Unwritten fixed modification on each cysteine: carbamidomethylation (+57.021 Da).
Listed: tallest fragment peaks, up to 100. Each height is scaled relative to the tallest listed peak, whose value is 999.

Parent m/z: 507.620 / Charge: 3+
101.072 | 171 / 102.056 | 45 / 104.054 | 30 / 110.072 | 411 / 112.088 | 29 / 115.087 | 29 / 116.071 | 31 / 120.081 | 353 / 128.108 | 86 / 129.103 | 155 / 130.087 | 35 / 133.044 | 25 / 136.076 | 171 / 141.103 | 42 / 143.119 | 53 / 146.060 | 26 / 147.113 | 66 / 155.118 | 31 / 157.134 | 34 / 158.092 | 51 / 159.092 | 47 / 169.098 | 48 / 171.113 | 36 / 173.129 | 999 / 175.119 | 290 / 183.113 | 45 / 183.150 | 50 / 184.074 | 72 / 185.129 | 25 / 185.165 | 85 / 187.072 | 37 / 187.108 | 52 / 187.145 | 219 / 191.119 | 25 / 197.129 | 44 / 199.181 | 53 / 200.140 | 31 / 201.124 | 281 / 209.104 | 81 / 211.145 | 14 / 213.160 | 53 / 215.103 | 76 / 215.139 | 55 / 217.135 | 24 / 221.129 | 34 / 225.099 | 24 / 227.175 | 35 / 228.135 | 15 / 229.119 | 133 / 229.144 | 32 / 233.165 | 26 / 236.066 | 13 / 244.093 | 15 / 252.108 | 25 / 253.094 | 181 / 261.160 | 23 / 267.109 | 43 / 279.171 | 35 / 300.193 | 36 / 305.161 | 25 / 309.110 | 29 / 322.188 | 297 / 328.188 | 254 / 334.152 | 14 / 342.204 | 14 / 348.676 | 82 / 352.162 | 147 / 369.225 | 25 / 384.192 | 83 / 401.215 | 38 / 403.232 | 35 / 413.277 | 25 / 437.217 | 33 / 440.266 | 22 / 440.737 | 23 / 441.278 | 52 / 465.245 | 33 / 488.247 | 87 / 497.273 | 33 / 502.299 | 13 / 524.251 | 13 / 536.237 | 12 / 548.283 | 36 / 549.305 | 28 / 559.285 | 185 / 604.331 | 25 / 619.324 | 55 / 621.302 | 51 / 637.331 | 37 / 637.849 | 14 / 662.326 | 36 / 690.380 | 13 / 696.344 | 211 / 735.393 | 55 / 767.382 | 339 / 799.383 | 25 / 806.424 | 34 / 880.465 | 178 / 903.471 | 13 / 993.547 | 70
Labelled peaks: 102.056 [immonium E] | 110.072 [immonium H] | 112.088 [immonium R-NH3] | 157.134 [int(IA-CO)] | 158.092 [y1-NH3] | 173.129 [a2] | 175.119 [y1] | 183.113 [b2-H2O] | 185.129 [int(IA)] | 185.165 [int(VL-CO)] | 187.108 [int(DV-CO)] | 199.181 [int(LI-CO)] | 201.124 [b2] | 209.104 [int(AH)] | 213.160 [int(VL)] | 215.103 [int(DV)] | 227.175 [int(LI)] | 229.119 [int(LD)] | 322.188 [int(IAH)] | 328.188 [int(VLD)] | 348.676 [y6²⁺] | 384.192 [y7²⁺] | 401.215 [y3] | 440.737 [y8²⁺] | 488.247 [y4] | 497.273 [y9²⁺] | 559.285 [y5] | 604.331 [y11²⁺] | 696.344 [y6] | 767.382 [y7] | 880.465 [y8] | 993.547 [y9]
Candidates:
* TVLDVLIAHASPER [very high, 99%]
Modified residues: none
Monoisotopic mass: 1519.8358 Da
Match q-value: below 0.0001
Measured neutral mass: 1519.838 Da
Order taken from the database: T1-V2, D4-V5, P12-E13

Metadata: In terms of species, the sample is from Neurospora crassa. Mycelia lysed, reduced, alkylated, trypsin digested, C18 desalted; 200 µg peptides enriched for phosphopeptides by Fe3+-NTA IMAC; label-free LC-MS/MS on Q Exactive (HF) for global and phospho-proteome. Sample conditions: strain: FGSC 2489; genotype: wild type; medium: Vogel's salts, pre-grown on 2% sucrose; treatment: cellobiose; dose: 0.5%; time: 2 minute. Protease used: trypsin.